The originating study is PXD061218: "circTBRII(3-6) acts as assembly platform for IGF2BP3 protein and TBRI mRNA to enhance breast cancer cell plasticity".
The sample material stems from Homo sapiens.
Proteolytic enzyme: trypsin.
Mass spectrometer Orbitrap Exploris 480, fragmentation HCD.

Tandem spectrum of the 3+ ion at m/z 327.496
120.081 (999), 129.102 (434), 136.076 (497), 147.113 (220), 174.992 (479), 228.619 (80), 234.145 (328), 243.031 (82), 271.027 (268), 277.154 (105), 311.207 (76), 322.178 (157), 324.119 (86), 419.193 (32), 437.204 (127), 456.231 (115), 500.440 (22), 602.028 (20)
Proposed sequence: unknown
Measured neutral mass: 979.466 Da